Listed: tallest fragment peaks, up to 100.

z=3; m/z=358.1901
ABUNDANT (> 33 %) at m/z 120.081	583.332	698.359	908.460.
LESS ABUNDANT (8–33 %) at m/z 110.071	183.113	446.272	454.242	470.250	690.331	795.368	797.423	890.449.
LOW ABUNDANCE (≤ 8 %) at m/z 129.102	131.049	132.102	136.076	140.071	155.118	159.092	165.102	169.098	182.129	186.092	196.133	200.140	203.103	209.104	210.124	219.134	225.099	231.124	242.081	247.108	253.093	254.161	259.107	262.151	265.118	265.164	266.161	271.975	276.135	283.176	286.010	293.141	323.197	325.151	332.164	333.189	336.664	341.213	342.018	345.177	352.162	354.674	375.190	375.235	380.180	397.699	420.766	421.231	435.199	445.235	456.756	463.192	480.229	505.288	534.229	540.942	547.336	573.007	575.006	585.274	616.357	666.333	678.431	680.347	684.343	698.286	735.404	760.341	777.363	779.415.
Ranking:
* FQVDHARSL (near certain)
Mods: none; Formula: C47H73N15O14; Explained intensity: 60%; Protein match: Transmembrane protein 150A (TMEM150A, Q86TG1); Residues: 131-139; Neutral mass: 1071.548 Da; Order not fixed by the main ion series: F1-Q2
Explained peaks: 132.10 = y1, 219.13 = y2, 375.24 = y3, 446.27 = y4, 583.33 = y5, 698.36 = y6, 797.42 = y7, 276.14 = b2, 680.35 = y6-H2O, 779.42 = y7-H2O, 908.46 = y8-NH3, 454.24 = y8-H2O++, 259.11 = b2-NH3, 209.10 = int(HA), 225.10 = int(DH-CO), 253.09 = int(DH), 352.16 = int(VDH), 480.23 = int(DHAR), 110.07 = immonium H, 120.08 = immonium F

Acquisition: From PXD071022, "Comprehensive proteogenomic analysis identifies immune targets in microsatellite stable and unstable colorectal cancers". This one is from Homo sapiens. Recorded for this sample: material: primary tumor tissue (large intestine); clinical group: colorectal adenocarcinoma; extract: HLA class I peptides (W6/32 immunoprecipitation). No protease step here; the peptides were measured undigested. The spectra were recorded on Orbitrap Ascend.